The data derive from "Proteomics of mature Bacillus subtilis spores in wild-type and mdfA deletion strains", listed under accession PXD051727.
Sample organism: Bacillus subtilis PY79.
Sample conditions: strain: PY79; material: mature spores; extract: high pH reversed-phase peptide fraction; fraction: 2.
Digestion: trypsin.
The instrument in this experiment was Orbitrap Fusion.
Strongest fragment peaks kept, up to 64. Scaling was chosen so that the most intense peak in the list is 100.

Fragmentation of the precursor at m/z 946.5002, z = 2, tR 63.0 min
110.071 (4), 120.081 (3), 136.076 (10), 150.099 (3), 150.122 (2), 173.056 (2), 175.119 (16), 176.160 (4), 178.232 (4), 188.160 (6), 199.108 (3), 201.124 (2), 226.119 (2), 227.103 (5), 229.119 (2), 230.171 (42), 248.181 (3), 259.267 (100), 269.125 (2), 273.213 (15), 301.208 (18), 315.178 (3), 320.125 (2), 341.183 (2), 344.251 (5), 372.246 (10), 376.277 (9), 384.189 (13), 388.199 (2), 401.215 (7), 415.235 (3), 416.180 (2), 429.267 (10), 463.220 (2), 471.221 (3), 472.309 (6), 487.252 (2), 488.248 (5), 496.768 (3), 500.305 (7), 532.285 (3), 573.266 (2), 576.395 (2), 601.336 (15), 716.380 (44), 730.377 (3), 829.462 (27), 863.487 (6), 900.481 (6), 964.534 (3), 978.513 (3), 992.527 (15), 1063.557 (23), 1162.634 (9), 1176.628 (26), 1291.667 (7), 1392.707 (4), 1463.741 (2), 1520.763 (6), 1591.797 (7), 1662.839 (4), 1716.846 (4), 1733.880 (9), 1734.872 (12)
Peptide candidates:
1. (+229.16)-AAGATDIYAVELSPER 99%
Modified residues: a TMT 6/10/11-plex tag on the N-terminus; Error: -1.7 ppm; Explained intensity: 64%; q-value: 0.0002; Protein match: (R,R)-butanediol dehydrogenase (bdhA, O34788); Residues: 190-205; Precursor neutral mass: 1890.986 Da
Explained peaks: imm. Y = 136.076, y1 = 175.119, int PE-CO = 199.108, int LS = 201.124, int PE = 227.103, int DI = 229.119, whole tag = 230.171, a1 = 273.213, b1 = 301.208, a2 = 344.251, b2 = 372.246, y3-NH3 = 384.189, y3 = 401.215, b3 = 429.267, int DIYA = 463.220, y4-NH3 = 471.221, a4 = 472.309, y4 = 488.248, b4 = 500.305, y5 = 601.336, b6 = 716.380, y6 = 730.377, b7 = 829.462, y8 = 900.481, a8 = 964.534, b8 = 992.527, b9 = 1063.557, b10 = 1162.634, y10 = 1176.628, b11 = 1291.667, y12 = 1392.707, y13 = 1463.741, y14 = 1520.763, y15 = 1591.797